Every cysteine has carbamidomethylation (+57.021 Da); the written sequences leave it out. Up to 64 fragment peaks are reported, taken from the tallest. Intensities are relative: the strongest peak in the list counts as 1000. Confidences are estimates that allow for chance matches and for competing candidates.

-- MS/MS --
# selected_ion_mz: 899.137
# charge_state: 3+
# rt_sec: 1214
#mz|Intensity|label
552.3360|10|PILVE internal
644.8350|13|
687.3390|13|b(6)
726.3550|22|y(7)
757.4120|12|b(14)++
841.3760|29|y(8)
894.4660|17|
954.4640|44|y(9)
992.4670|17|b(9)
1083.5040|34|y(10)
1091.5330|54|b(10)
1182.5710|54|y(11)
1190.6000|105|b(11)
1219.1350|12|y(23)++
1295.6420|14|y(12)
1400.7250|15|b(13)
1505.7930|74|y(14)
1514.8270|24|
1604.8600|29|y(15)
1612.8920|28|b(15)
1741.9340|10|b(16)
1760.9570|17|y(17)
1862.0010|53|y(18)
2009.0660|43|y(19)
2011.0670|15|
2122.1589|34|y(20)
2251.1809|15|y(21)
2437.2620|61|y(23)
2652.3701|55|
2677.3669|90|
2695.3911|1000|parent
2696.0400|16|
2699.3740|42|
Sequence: (carb)-SKGEELFTGVVPILVELDGDVNGHK, probability 85% / something unlisted, probability 15%
Chemical formula: C119H191N31O40
Intensity explained: 87%
Bond coverage: 15 of 24
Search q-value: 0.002
Source protein: Green fluorescent protein (GFP, P42212)
Measured neutral mass: 2694.389 Da
Order taken from the database: S1-K2, G3-E4, P12-I13, G19-K25

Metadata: Sample species: Escherichia coli. Enzymatic digestion was performed using trypsin. The mass spectrometer used for acquisition was timsTOF Pro.